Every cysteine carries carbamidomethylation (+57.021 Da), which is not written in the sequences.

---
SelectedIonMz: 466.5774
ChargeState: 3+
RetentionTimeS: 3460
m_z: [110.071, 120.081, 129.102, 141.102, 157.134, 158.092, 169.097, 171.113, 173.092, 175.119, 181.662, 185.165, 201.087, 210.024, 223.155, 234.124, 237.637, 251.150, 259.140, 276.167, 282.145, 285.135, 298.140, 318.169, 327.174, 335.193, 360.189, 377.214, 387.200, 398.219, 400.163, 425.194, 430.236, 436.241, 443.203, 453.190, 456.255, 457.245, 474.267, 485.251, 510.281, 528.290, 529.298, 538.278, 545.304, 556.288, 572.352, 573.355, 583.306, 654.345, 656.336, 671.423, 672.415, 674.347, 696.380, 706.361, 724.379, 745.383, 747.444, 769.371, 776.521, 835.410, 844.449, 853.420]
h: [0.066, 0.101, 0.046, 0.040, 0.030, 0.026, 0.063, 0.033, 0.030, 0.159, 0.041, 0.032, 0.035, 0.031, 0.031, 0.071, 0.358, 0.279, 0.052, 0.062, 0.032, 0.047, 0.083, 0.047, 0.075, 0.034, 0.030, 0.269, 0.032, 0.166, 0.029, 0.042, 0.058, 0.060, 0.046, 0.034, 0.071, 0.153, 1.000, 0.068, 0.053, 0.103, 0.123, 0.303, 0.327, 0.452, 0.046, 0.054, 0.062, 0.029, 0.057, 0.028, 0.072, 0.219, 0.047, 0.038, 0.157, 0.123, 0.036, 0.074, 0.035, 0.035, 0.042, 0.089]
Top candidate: LHFSAPAEAPTTR (0.99)
Mods: none
Elemental formula: C62H96N18O19
From protein: Uncharacterized SufE-like protein Rv3284 (Rv3284, P9WGC3)
Residues: 73-85
Species: Mycobacterium tuberculosis
Observed mass: 1396.710 Da
Assignments:
H immonium	110.071
F immonium	120.081
internal-AP-CO	141.102
y1-NH3	158.092
internal-AP	169.097
internal-AE-CO	173.092
y1	175.119
internal-AE	201.087
a2	223.155
b4-H2O++	234.124
y4++	237.637
b2	251.150
y2-NH3	259.140
y2	276.167
internal-HF	285.135
internal-PAE	298.140
b6-H2O++	318.169
b6++	327.174
y3-NH3	360.189
y3	377.214
b3	398.219
internal-HFSA	443.203
y4-H2O	456.255
y9++	457.245
y4	474.267
b4	485.251
a5	528.290
b5-H2O	538.278
y5	545.304
b5	556.288
y6-H2O	656.336
y6	674.347
a7	696.380
b7-H2O	706.361
b7	724.379
y7	745.383
b8-H2O	835.410
b8	853.420

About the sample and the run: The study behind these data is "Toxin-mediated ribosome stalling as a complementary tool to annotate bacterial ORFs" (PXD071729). Sample species: Mycobacterium tuberculosis H37Rv. Proteolytic enzyme: trypsin. The experiment used Orbitrap Eclipse as its mass spectrometer.